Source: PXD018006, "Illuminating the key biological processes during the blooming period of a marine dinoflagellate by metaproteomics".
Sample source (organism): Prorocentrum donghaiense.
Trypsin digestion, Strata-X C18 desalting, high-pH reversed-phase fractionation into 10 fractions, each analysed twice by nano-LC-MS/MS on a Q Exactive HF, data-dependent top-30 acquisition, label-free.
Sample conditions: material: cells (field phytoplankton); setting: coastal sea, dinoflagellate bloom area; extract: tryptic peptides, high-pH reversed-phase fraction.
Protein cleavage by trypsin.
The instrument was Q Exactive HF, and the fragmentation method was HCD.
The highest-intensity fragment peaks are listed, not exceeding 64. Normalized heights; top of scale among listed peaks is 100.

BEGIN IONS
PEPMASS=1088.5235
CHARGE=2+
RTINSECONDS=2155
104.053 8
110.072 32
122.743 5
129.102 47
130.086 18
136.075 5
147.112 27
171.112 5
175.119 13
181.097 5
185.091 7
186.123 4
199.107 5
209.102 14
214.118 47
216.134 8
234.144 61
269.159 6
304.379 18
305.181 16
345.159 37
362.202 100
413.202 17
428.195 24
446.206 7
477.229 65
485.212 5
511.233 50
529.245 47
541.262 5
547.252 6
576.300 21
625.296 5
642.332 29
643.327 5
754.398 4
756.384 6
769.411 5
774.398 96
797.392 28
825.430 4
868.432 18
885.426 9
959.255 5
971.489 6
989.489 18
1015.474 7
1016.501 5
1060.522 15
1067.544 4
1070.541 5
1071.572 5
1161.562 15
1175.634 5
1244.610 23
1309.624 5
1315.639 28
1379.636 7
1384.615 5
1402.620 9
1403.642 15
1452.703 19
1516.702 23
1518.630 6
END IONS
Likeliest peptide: (+43.01)-GLMTTIHAM(+15.99)TASQPTVDGASK - 0.90
Molecular formula: C89H150N26O33S2
Theoretical neutral mass: 2175.0300 Da
Error: +1.1 ppm
Cleavages seen: 17 of 20
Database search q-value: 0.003
Order not fixed by the main ion series: G1-L2, S12-Q13, P14-T15
What each peak is:
y1 147.112
y2 234.144
y3 305.181
y4 362.202
y5 477.229
y6 576.300
y8 774.398
y10 989.489
y11 1060.522
y12 1161.562
y14 1379.636
y15 1516.702
b2 214.118
b3 345.159
b4 446.206
b5 547.252
b7 797.392
b8 868.432
b9 1015.474
y1-H2O 129.102
y1-NH3 130.086
y2-H2O 216.134
y8-H2O 756.384
y9-NH3 885.426
y13-CH4SO 1244.610
y14-CH4SO 1315.639
y15-CH4SO 1452.703
b4-H2O 428.195
b5-H2O 529.245
b6-H2O 642.332
a2 186.123
internal PT-CO 171.112
internal PT-H2O 181.097
internal PT 199.107
internal HA 209.102
internal PTVD 413.202
internal PTVDGA 541.262
immonium M 104.053
immonium H 110.072